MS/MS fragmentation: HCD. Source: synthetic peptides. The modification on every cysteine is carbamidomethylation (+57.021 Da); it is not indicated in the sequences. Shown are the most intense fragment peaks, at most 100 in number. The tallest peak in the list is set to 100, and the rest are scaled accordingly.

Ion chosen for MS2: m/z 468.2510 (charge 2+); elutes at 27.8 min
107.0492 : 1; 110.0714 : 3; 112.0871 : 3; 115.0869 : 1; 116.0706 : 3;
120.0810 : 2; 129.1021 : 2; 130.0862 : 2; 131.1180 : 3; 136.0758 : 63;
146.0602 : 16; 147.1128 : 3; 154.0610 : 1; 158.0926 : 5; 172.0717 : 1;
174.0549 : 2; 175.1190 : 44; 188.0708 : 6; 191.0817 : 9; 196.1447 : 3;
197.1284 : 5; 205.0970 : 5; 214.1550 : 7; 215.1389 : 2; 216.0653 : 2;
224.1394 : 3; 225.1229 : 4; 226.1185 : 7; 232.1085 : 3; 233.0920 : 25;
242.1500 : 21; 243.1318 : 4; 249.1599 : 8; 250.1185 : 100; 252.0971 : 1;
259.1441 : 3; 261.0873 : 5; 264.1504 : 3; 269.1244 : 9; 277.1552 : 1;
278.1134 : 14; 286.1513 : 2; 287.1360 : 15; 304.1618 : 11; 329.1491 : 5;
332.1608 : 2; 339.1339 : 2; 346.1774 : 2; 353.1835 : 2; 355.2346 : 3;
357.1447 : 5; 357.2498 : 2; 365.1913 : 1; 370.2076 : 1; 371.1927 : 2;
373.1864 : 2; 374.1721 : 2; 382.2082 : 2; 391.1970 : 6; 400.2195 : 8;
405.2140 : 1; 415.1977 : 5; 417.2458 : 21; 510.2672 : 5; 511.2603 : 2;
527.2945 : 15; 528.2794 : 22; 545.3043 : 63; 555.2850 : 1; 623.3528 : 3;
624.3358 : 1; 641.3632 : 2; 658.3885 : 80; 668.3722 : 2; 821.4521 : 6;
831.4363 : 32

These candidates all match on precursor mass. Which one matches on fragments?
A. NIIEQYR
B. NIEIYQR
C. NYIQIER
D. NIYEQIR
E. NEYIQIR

C, peptide NYIQIER. Totals of matched b and y ions: 2 for A, 2 for B, 8 for C, 4 for D and 2 for E.

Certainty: 0.99
Assignments:
112.0871,imm. R-NH3
136.0758,imm. Y
158.0926,y1-NH3
175.1190,y1
214.1550,internal IQ-CO
215.1389,internal IE-CO
225.1229,internal IE-H2O
242.1500,internal IQ
243.1318,internal IE
249.1599,internal YI-CO
250.1185,a2
261.0873,b2-NH3
264.1504,y4-H2O++
277.1552,internal YI
278.1134,b2
286.1513,y2-H2O
287.1360,y2-NH3
304.1618,y2
353.1835,internal QIE-H2O
355.2346,internal IQI
371.1927,internal QIE
373.1864,b3-H2O
374.1721,b3-NH3
391.1970,b3
400.2195,y3-NH3
405.2140,internal YIQ
417.2458,y3
527.2945,y4-H2O
528.2794,y4-NH3
545.3043,y4
641.3632,y5-NH3
658.3885,y5
821.4521,y6